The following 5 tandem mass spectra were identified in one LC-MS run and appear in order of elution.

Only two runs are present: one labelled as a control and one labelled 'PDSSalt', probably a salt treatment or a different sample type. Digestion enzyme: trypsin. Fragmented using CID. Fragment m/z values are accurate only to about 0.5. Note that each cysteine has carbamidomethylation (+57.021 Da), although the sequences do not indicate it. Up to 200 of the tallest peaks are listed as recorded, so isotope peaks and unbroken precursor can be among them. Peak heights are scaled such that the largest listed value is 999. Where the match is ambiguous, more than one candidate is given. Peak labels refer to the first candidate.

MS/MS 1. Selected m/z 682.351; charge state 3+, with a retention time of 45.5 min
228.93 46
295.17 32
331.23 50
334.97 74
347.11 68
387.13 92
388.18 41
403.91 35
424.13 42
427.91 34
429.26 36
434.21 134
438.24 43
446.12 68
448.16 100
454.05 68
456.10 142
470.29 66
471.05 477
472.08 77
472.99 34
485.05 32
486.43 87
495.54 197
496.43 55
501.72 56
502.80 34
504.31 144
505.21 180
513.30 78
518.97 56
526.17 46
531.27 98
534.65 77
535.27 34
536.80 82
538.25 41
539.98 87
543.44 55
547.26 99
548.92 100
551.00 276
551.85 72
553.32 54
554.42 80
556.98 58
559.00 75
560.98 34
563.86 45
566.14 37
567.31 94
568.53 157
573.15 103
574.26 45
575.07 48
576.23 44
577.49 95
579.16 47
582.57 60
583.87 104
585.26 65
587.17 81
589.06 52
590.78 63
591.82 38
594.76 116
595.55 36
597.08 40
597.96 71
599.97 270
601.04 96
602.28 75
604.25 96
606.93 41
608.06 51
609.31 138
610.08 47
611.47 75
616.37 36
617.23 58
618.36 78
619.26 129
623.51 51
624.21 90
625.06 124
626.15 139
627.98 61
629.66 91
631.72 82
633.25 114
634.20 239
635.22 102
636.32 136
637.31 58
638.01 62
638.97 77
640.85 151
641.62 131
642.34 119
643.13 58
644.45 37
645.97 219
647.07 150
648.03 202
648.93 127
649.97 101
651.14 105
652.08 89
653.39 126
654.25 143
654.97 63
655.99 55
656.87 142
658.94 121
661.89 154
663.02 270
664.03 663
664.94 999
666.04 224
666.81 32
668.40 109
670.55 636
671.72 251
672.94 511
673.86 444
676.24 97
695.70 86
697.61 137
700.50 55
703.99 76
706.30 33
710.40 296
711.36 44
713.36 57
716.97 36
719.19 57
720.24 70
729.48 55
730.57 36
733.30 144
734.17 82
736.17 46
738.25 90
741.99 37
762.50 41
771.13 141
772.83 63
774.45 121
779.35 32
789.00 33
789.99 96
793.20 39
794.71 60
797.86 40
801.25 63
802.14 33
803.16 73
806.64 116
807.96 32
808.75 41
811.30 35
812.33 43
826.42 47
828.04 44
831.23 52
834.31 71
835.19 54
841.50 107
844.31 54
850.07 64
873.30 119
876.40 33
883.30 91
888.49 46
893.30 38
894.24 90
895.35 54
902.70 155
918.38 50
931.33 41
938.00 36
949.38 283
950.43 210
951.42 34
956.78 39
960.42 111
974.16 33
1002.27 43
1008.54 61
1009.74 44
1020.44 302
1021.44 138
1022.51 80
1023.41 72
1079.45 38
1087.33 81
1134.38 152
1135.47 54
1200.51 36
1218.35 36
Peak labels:
- y3, 347.11
- y4, 434.21
- y5, 505.21
- y6, 634.20
- y7, 733.30
- y8, 834.31
- y9, 949.38
- y10, 1020.44
- y13++, 668.40
- y18++, 902.70
- b5, 538.25
- b7, 710.40
- b8, 811.30
- b11++, 548.92
- b13++, 656.87
- b15++, 771.13
- b16++, 806.64
- y11++ or a6, 567.31
- y6 M+1, 635.22
- b7 M+1, 711.36
- y7 M+1, 734.17
- y9 M+1, 950.43
- y10 M+1, 1021.44
Proposed sequence: QIAKPGDTTIADTVEASAEK
ID confidence: very high

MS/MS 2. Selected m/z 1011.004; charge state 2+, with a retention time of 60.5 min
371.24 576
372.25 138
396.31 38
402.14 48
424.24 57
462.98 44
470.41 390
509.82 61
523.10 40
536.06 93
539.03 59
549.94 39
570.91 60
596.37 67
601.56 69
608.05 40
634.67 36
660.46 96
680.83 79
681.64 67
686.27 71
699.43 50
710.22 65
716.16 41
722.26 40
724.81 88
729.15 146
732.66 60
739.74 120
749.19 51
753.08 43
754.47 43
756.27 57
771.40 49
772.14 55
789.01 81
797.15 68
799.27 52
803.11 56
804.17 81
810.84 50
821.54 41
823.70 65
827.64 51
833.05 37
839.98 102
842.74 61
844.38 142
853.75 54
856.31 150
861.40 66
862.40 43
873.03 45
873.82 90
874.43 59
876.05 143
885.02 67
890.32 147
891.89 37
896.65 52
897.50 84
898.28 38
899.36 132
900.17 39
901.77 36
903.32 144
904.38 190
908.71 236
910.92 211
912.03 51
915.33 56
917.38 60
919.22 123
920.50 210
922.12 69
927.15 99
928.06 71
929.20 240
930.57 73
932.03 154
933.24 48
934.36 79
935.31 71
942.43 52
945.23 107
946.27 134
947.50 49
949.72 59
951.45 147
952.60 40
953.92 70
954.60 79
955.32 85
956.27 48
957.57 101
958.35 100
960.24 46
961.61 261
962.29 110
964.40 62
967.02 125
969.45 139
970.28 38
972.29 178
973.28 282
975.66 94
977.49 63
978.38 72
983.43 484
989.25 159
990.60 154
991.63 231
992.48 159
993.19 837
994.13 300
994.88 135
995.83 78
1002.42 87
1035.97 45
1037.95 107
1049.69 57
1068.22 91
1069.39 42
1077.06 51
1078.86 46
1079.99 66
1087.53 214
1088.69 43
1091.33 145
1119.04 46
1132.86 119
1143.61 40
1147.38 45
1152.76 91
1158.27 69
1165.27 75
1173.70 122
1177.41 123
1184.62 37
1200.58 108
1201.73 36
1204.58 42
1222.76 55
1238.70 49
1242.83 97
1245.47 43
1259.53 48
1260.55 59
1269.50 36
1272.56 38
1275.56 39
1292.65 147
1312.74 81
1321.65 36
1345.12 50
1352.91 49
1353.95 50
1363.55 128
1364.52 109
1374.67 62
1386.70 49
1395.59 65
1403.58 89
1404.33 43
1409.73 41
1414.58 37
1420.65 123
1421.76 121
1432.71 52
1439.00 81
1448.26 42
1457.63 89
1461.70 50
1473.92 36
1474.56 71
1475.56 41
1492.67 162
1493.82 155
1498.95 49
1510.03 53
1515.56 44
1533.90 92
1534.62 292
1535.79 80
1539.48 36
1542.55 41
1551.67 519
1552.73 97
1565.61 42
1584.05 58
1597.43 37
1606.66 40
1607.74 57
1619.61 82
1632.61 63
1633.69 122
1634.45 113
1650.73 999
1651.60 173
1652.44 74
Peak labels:
- y3, 371.24
- y4, 470.41
- y8, 844.38
- y10, 1087.53
- y11, 1200.58
- y12, 1363.55
- y13, 1492.67
- b8, 934.36
- b10, 1177.41
- b11, 1292.65
- b13, 1420.65
- b14, 1551.67
- b15, 1650.73
- b8-NH3, 917.38
- b11-NH3, 1275.56
- b13-NH3, 1403.58
- b14-NH3, 1534.62
- b15-NH3, 1633.69
- y3 M+1, 372.25
- y10 M+1, 1088.69
- y11 M+1, 1201.73
- y12 M+1, 1364.52
- b13 M+1, 1421.76
- y13 M+1, 1493.82
- b14-NH3 M+1, 1535.79
- b14 M+1, 1552.73
- b15 M+1, 1651.60
Proposed sequence: TQVTVEYLNEDGAMVPVR
ID confidence: very high

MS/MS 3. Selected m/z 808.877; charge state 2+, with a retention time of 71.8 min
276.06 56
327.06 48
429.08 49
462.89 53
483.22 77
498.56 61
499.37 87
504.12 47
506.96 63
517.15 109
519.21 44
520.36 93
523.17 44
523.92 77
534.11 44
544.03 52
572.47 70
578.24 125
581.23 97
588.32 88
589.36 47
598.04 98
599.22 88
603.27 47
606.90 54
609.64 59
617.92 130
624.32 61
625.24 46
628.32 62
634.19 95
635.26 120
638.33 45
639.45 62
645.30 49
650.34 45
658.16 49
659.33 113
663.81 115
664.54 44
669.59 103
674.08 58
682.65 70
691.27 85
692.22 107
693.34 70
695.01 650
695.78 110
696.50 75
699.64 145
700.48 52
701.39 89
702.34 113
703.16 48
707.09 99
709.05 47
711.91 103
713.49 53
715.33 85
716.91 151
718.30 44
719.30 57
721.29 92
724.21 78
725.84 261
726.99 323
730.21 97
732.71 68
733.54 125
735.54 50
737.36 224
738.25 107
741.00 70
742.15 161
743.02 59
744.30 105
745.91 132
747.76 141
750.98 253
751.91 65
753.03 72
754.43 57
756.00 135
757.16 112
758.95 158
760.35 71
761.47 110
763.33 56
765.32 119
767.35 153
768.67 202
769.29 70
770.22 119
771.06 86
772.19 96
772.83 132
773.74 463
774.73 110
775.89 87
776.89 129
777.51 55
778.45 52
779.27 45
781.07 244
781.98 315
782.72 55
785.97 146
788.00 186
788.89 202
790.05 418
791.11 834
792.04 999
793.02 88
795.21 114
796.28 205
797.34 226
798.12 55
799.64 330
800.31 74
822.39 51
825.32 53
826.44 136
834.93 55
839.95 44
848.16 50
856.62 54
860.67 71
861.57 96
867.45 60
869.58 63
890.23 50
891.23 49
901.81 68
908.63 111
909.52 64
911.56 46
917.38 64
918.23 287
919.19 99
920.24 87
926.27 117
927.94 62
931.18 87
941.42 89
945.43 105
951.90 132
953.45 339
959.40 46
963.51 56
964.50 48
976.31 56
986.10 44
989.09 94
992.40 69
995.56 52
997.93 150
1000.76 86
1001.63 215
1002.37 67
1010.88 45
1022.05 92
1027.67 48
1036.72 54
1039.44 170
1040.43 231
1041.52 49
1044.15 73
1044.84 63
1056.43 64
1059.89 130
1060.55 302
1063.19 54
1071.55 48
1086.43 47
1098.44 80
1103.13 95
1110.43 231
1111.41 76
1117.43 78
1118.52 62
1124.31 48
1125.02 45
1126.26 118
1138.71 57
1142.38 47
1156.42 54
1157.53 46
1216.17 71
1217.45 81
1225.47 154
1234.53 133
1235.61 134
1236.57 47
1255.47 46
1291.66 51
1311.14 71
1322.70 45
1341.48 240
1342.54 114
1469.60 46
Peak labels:
- y4, 506.96
- y5, 578.24
- y6, 691.27
- y7, 792.04
- y12, 1341.48
- b2, 276.06
- b7, 825.32
- b8, 926.27
- b9, 1039.44
- b10, 1110.43
- b11, 1225.47
- y9-H2O, 992.40
- b6-NH3, 737.36
- b4 or b9++, 520.36
- parent-H2O++, 799.64
- b6-NH3 M+1, 738.25
- y7 M+1, 793.02
- b10 M+1, 1111.41
- y12 M+1, 1342.54
Proposed sequence: FKPFSFATLADDEE
ID confidence: very high

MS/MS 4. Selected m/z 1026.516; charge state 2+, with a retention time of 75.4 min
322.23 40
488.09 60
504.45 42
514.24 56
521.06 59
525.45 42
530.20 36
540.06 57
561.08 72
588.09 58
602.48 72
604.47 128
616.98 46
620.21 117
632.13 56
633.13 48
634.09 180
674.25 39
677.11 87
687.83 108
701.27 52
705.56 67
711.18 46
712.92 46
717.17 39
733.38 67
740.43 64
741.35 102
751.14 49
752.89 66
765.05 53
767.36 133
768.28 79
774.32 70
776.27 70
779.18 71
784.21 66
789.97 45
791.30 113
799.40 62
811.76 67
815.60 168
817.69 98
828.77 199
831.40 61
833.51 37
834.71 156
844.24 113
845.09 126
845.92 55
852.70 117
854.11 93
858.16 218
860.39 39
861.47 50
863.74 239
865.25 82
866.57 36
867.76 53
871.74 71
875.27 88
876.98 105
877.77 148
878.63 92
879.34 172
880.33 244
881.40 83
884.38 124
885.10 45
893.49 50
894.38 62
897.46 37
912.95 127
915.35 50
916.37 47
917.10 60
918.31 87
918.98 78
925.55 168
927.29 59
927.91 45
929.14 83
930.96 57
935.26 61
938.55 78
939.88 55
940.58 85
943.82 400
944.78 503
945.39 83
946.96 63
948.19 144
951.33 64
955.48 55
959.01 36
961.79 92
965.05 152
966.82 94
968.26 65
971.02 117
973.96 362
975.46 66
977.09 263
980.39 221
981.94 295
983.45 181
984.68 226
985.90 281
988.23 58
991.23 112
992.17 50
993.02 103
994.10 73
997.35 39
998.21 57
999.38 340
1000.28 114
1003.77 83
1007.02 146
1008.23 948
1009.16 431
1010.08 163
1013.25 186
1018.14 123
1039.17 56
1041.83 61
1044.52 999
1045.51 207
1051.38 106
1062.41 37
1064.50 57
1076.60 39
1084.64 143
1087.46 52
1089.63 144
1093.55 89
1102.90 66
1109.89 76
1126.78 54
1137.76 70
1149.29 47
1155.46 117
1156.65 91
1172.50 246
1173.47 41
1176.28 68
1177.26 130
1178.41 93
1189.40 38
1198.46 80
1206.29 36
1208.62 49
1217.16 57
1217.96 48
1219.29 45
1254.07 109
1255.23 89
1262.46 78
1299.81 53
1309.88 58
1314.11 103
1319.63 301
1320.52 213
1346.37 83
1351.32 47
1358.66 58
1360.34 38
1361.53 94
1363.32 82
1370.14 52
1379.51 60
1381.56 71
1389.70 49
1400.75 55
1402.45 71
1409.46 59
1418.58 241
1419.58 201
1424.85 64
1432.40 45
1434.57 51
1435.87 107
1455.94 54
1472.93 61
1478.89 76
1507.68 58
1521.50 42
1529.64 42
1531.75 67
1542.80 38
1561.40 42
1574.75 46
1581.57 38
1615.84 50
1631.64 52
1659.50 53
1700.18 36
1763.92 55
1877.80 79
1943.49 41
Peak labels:
- y5, 632.13
- y9, 1044.52
- y10, 1172.50
- y11, 1319.63
- y12, 1418.58
- y13, 1531.75
- b4, 521.06
- b5, 634.09
- b6, 733.38
- b7, 880.33
- b8, 1008.23
- b13, 1521.50
- b15, 1763.92
- b16, 1877.80
- y10-NH3, 1155.46
- b9-H2O, 1087.46
- b7 M+1, 881.40
- b8 M+1, 1009.16
- y9 M+1, 1045.51
- y10-NH3 M+1, 1156.65
- y10 M+1, 1173.47
- y11 M+1, 1320.52
- y12 M+1, 1419.58
Proposed sequence: IDEYIVFQPLDSTEINR
ID confidence: very high

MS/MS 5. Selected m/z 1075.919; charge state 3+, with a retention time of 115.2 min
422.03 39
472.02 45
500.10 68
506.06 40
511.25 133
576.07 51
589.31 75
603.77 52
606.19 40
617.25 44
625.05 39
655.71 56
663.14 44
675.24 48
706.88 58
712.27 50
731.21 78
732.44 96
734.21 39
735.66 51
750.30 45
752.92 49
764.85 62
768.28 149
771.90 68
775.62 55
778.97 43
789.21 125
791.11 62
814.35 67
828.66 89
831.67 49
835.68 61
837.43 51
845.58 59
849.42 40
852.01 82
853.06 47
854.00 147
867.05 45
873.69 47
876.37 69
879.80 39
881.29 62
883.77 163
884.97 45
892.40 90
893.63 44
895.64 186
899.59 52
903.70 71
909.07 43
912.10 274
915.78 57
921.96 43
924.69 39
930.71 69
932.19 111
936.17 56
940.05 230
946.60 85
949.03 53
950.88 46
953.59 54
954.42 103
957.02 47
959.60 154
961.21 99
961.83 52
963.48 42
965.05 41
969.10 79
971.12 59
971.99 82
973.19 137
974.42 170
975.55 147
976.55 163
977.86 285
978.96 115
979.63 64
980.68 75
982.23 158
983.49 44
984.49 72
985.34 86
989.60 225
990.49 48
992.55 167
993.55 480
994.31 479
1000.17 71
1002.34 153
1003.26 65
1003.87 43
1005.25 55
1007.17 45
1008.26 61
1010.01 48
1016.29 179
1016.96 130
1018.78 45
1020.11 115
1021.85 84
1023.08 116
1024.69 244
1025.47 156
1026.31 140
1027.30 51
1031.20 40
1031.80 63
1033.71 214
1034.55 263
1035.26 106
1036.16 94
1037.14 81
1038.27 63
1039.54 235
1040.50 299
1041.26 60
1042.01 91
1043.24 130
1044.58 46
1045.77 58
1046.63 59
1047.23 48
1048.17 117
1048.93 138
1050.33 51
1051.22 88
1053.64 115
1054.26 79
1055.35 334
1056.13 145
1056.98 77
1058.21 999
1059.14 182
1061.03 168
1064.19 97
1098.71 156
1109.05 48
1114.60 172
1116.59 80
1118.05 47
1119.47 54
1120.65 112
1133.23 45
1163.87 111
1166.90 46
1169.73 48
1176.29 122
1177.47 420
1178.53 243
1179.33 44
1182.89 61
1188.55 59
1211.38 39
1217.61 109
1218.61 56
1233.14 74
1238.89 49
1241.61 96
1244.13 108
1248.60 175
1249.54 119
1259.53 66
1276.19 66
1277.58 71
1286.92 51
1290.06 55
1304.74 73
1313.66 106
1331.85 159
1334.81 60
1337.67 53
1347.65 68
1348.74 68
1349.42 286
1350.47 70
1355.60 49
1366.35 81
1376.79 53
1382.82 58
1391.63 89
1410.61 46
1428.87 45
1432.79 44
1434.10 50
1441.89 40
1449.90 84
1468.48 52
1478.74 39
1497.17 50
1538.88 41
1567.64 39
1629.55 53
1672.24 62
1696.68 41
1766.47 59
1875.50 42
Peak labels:
- y6, 675.24
- y7, 732.44
- y8, 789.21
- y9, 876.37
- y11, 1120.65
- y12, 1177.47
- y13, 1248.60
- y14, 1347.65
- y27++, 1313.66
- y28++, 1349.42
- b17, 1538.88
- b19++, 883.77
- b20++, 940.05
- b21++, 989.60
- b23++, 1053.64
- b6-H2O, 511.25
- b11-H2O, 976.55
- b22-H2O++, 1016.29
- y12 M+1, 1178.53
- y13 M+1, 1249.54
- y14 M+1, 1348.74
Proposed sequence: GSLGTIAPIAIGFIVGANILVAGPFSGGSMNPAR
ID confidence: high